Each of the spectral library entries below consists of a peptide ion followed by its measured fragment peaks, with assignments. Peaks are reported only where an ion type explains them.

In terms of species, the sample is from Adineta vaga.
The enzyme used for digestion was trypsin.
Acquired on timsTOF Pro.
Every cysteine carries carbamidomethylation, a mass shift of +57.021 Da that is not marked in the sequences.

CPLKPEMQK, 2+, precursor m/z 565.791
[242.187]=46 "internal LK"
[258.093]=57 "b(2)"
[258.146]=113 "y(2)-17"
[343.179]=44 "a(3)"
[353.165]=102 "b(3)-18"
[355.197]=71 "internal KPE"
[371.175]=492 "b(3)"
[388.202]=40 "y(3)-18"
[406.217]=106 "y(3)"
[468.282]=38 "internal LKPE"
[477.267]=41 "y(8)-17(2+)"
[481.259]=51 "b(4)-18"
[482.244]=84 "b(4)-17"
[485.773]=154 "y(8)(2+)"
[486.236]=93 "internal KPEM"
[499.269]=190 "b(4)"
[517.234]=43 "y(4)-18"
[556.790]=95 "p-18(2+)"
[557.282]=154 "p-17(2+)"
[615.276]=91 "y(5)-17"
[632.310]=1000 "y(5)"
[707.352]=38 "b(6)-18"
[725.356]=144 "b(6)"
[743.375]=60 "y(6)-17"
[760.399]=368 "y(6)"
[839.392]=70 "b(7)-17"
[856.414]=119 "b(7)"
[856.467]=67 "y(7)-17"
[873.489]=264 "y(7)"
[970.541]=117 "y(8)"
[984.458]=71 "b(8)"
How sure: 99%

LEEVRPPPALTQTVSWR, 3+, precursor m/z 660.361
[215.140]=101 "a(2)"
[230.117]=75 "internal TQ"
[243.133]=119 "b(2)"
[411.231]=193 "b(7)(2+)"
[430.224]=80 "y(3)-18"
[448.228]=98 "y(3)"
[459.757]=66 "b(8)(2+)"
[476.290]=62 "internal PPPAL"
[495.275]=99 "b(9)(2+)"
[547.301]=652 "y(4)"
[602.344]=312 "b(11)(2+)"
[627.347]=438 "b(5)"
[648.350]=1000 "y(5)"
[654.359]=367 "p-18(3+)"
[676.875]=182 "y(12)(2+)"
[708.378]=88 "b(13)-17(2+)"
[716.891]=130 "b(13)(2+)"
[754.929]=99 "y(13)(2+)"
[776.407]=776 "y(6)"
[795.935]=129 "y(14)-17(2+)"
[804.457]=73 "y(14)(2+)"
[859.444]=67 "y(7)-18"
[860.480]=84 "y(15)-17(2+)"
[877.452]=243 "y(7)"
[961.544]=76 "a(9)"
[989.539]=333 "b(9)"
[990.543]=348 "y(8)"
[1102.635]=152 "b(10)"
[1158.639]=81 "y(10)"
[1203.681]=91 "b(11)"
How sure: 99%

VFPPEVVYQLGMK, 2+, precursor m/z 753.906
[326.171]=20 "internal PEV"
[448.263]=24 "y(4)"
[522.294]=14 "internal PPEVV"
[576.321]=11 "y(5)"
[582.310]=113 "y(10)(2+)"
[630.838]=1000 "y(11)(2+)"
[739.391]=32 "y(6)"
[838.449]=41 "y(7)"
[937.517]=13 "y(8)"
[1163.614]=35 "y(10)"
[1164.615]=40 "y(10) M+1"
[1260.670]=23 "y(11)"
How sure: 99%